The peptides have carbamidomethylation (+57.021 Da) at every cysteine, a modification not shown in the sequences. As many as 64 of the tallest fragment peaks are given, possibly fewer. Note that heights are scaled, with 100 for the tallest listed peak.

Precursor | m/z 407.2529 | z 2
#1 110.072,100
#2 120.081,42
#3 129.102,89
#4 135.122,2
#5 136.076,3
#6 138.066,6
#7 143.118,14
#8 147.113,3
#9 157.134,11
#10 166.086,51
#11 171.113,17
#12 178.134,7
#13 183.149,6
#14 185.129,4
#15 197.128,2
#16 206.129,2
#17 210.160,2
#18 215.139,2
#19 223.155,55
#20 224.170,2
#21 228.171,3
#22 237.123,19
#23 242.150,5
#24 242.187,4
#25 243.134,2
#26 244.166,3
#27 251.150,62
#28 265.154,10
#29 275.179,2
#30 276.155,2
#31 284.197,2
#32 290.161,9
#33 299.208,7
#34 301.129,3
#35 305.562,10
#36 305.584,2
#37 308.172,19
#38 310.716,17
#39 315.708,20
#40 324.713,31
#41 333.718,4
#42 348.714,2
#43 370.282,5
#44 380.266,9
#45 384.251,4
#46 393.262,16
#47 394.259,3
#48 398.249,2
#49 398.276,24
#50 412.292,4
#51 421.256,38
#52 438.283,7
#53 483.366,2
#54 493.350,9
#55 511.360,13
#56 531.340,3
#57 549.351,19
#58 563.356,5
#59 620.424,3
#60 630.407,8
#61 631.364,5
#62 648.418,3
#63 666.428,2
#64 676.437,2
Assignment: HLGIKVF, probability 98%
PTMs: none | Molecular formula: C40H64N10O8 | Monoisotopic mass: 812.4909 Da | Error: +0.5 ppm | Backbone bonds with an ion: 6 of 6 | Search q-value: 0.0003 | Source protein: Collagen alpha-1(VI) chain (Col6a1, Q04857) | Organism: Mus musculus | Measured neutral mass: 812.491 Da | Cleavage: one end was not made by the enzyme | Residues whose order the peaks leave open: none
Annotated peaks:
#1 110.072,100 Imm-H
#2 120.081,42 Imm-F
#3 129.102,89 none
#4 135.122,2 none
#5 136.076,3 none
#6 138.066,6 none
#7 143.118,14 int LG-CO
#8 147.113,3 none
#9 157.134,11 none
#10 166.086,51 y1
#11 171.113,17 int LG
#12 178.134,7 none
#13 183.149,6 none
#14 185.129,4 none
#15 197.128,2 none
#16 206.129,2 none
#17 210.160,2 none
#18 215.139,2 none
#19 223.155,55 a2
#20 224.170,2 none
#21 228.171,3 int KV
#22 237.123,19 none
#23 242.150,5 none
#24 242.187,4 int IK
#25 243.134,2 none
#26 244.166,3 none
#27 251.150,62 b2
#28 265.154,10 y2
#29 275.179,2 b5²⁺
#30 276.155,2 none
#31 284.197,2 int LGI
#32 290.161,9 b3-H2O
#33 299.208,7 int GIK
#34 301.129,3 none
#35 305.562,10 none
#36 305.584,2 none
#37 308.172,19 b3
#38 310.716,17 none
#39 315.708,20 b6-H2O²⁺
#40 324.713,31 b6²⁺
#41 333.718,4 none
#42 348.714,2 none
#43 370.282,5 none
#44 380.266,9 none
#45 384.251,4 none
#46 393.262,16 a4
#47 394.259,3 none
#48 398.249,2 p-H2O²⁺
#49 398.276,24 int GIKV
#50 412.292,4 int LGIK
#51 421.256,38 b4
#52 438.283,7 none
#53 483.366,2 none
#54 493.350,9 none
#55 511.360,13 none
#56 531.340,3 b5-H2O
#57 549.351,19 b5
#58 563.356,5 y5
#59 620.424,3 a6
#60 630.407,8 b6-H2O
#61 631.364,5 none
#62 648.418,3 b6
#63 666.428,2 none
#64 676.437,2 y6

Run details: Sample source (organism): Mus musculus. Recorded for this sample: treatment: pulsed SILAC heavy lysine diet. Digestion was done with trypsin. Spectra were acquired by HCD fragmentation.